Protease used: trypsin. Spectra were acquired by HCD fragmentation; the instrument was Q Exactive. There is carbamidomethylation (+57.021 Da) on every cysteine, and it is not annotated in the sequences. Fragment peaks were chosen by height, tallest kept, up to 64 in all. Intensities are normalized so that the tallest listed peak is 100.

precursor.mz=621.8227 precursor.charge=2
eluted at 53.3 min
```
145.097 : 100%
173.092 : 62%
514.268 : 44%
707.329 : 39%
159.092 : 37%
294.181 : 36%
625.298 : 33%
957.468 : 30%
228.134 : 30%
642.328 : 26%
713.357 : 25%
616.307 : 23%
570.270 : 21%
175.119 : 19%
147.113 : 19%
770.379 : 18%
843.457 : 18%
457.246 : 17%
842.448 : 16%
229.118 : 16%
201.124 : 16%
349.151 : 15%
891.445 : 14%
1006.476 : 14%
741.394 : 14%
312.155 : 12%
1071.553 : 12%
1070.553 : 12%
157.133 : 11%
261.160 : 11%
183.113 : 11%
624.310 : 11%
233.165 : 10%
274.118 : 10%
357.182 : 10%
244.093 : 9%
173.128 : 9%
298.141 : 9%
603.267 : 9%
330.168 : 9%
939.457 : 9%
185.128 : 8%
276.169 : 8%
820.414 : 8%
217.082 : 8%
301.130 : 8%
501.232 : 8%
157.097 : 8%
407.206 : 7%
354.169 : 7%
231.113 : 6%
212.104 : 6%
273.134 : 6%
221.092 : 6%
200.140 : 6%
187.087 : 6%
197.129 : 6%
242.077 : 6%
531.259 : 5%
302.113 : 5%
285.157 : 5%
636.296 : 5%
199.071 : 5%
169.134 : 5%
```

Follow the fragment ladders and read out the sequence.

The neutral mass is 1241.631 Da for the 2+ precursor at m/z 621.8227.

Reading the y ions from the C-terminus, with water plus a proton (19.018) as the start:
y1 147.113: +128.095 = K
y2 294.181: +147.068 = F
y3 457.246: +163.065 = Y
y4 514.268: +57.022 = G
y5 642.328: +128.060 = Q
y6 741.394: +99.066 = V
y7 842.448: +101.054 = T
y8 957.468: +115.020 = D
y9 1070.553: +113.085 = L/I
From the final y ion to the whole peptide (MH+): 172.09 = possibly A + T (order not shown)

What the steps support is <gap 172.09>LDTVQGYFK; they leave the rest open. Read L as L or I.

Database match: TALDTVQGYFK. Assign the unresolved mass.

TA weighs 172.085, for the gap of 172.09.
Peptide mass: 1241.629 Da (calculated).

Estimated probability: 0.99
Peak annotations:
- a2, 145.097
- y1, 147.113
- internal AL-CO, 157.133
- b2, 173.092
- internal TV-CO, 173.128
- internal TV-H2O, 183.113
- internal AL, 185.128
- internal DT-H2O, 199.071
- internal VQ-CO, 200.140
- internal TV, 201.124
- internal DT, 217.082
- internal GY, 221.092
- internal VQ, 228.134
- internal LD, 229.118
- y2-H2O, 276.169
- internal VQG, 285.157
- y2, 294.181
- internal LDT-H2O, 312.155
- internal LDT, 330.168
- internal QGY, 349.151
- y3, 457.246
- y4, 514.268
- y5-NH3, 625.298
- y5, 642.328
- y6, 741.394
- y7, 842.448
- y7 isotope, 843.457
- y8-H2O, 939.457
- y8, 957.468
- y9, 1070.553
- y9 isotope, 1071.553